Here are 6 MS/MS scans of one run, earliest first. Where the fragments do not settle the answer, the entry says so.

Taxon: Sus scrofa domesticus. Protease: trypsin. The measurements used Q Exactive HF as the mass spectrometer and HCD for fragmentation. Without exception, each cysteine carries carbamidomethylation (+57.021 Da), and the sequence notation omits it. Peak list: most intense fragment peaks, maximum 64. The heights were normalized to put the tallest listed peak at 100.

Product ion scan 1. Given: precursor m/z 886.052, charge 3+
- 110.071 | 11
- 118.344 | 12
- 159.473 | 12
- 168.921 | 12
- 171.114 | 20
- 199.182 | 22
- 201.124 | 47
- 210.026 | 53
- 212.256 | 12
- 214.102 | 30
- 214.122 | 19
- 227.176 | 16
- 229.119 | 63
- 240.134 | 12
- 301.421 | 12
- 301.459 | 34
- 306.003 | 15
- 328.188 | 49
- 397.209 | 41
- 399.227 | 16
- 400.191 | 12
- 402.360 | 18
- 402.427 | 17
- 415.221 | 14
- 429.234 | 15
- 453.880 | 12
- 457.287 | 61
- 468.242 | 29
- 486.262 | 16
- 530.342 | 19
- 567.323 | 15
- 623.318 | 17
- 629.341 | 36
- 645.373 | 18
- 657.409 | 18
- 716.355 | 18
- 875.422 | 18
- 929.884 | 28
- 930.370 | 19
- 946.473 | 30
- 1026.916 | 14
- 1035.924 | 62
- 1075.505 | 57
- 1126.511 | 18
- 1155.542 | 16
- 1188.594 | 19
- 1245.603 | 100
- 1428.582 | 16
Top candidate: DLVASVPDMQGDGEDNHMDGDKGPR at M+1
Est. probability: 0.90
Molecular formula: C106H167N33O43S2
Matched intensity: 39%
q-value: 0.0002
Peaks accounted for: H immonium 110.071, a2 201.124, b2 229.119, b3 328.188, b4 399.227, y4 457.287, b5-H2O 468.242, b5 486.262, b6-H2O 567.323, y6 629.341, y8 875.422, y17²⁺ 929.884, y19-H2O²⁺ 1026.916, y19²⁺ 1035.924, y10 1126.511

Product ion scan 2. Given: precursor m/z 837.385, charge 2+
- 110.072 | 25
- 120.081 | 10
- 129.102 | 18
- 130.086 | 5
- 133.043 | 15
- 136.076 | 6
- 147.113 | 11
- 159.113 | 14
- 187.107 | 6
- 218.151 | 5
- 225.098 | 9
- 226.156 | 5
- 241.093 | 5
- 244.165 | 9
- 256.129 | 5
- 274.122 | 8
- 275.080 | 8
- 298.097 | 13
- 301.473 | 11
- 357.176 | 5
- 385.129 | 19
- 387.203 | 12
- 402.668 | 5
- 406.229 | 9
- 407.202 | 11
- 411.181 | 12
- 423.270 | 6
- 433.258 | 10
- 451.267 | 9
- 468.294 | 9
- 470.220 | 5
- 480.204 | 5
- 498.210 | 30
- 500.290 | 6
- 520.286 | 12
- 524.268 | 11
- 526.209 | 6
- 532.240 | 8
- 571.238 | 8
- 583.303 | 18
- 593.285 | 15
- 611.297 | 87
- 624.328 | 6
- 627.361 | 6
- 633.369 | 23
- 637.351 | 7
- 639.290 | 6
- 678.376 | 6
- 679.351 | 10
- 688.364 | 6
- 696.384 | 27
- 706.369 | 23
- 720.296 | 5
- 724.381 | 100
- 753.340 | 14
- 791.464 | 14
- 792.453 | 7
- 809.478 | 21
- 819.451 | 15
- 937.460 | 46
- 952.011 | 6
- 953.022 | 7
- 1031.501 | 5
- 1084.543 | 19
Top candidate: GGCGSGLFPDTFASTAK at M+1
Est. probability: 0.90
Molecular formula: C72H109N19O25S
Matched intensity: 18%
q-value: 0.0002
Peaks accounted for: F immonium 120.081, y1-H2O 129.102, y1-NH3 130.086, C(cam) immonium 133.043, y1 147.113, y2 218.151, b3 275.080, y4 406.229, b7-H2O 571.238, y6 624.328, y9 937.460, y10 1084.543

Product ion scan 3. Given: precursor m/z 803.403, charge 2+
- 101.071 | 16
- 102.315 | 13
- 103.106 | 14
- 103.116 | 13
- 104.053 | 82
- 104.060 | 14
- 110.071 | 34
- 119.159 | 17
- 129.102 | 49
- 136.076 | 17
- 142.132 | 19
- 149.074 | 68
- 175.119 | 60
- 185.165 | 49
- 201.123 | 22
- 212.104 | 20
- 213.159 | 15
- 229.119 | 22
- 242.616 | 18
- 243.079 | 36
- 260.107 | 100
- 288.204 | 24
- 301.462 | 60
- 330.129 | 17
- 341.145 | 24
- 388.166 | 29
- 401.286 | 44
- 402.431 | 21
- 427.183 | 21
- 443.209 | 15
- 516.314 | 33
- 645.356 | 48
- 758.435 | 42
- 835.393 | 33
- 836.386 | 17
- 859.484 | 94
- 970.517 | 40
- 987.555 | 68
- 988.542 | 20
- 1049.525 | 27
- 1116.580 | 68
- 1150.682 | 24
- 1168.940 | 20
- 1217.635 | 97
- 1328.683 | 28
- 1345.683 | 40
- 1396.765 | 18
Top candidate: MQQTEQTLEDILR at M+1
Est. probability: 0.99
Molecular formula: C66H113N19O25S
Matched intensity: 59%
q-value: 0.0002
Peaks accounted for: Q immonium 101.071, M immonium 104.053, y1 175.119, internal DI-CO 201.123, internal DI 229.119, b2-NH3 243.079, b2 260.107, y2 288.204, b3 388.166, y3 401.286, y4 516.314, y5 645.356, y6 758.435, y7 859.484, y8-NH3 970.517, y8 987.555, y9 1116.580, y10 1217.635, y11-NH3 1328.683, y11 1345.683

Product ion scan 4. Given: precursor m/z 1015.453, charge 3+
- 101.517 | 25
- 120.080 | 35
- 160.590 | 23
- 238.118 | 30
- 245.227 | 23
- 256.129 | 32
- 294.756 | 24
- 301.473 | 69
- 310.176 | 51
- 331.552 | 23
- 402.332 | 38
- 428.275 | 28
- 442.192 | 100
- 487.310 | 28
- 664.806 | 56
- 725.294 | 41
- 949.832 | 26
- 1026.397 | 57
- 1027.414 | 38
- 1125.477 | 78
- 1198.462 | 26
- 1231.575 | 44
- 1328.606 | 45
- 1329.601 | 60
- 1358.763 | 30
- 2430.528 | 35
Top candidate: WDHSQAWDVPSAADFPSGSSCSSVAVYK at M+3
Est. probability: 0.60
Peaks accounted for: F immonium 120.080, internal PSA-H2O 238.118, internal PSA 256.129, y2 310.176, internal PSAAD 442.192, y13²⁺ 664.806, b6 725.294, b8 1026.397, b9 1125.477, y13 1328.606, y13 isotope 1329.601

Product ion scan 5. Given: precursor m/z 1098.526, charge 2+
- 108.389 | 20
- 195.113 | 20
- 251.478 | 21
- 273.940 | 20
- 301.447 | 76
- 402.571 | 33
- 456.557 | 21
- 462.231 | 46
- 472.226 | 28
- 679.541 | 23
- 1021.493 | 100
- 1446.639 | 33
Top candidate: AFGFNVLFYDPYLADGTER at M+1
Est. probability: 0.60
Peaks accounted for: y4 462.231, y9 1021.493, y12 1446.639

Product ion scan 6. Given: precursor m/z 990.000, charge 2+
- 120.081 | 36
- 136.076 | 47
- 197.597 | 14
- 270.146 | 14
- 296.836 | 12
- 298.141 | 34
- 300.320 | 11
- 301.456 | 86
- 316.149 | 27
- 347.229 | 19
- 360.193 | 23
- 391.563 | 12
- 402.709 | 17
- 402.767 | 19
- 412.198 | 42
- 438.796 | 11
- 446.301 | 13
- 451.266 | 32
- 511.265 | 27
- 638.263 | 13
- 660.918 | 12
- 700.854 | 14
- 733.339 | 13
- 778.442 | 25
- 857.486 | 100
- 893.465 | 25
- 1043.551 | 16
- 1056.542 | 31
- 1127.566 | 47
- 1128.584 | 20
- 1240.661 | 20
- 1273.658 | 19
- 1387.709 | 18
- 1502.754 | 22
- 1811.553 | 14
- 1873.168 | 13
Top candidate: LTYVDFLAYDVLDLYR
Est. probability: 0.90
Molecular formula: C95H139N19O27
Matched intensity: 35%
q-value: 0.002
Peaks accounted for: F immonium 120.081, Y immonium 136.076, b3-H2O 360.193, y3 451.266, y6 778.442, y7 893.465, y8 1056.542, y9 1127.566, y10 1240.661, y11 1387.709, y12 1502.754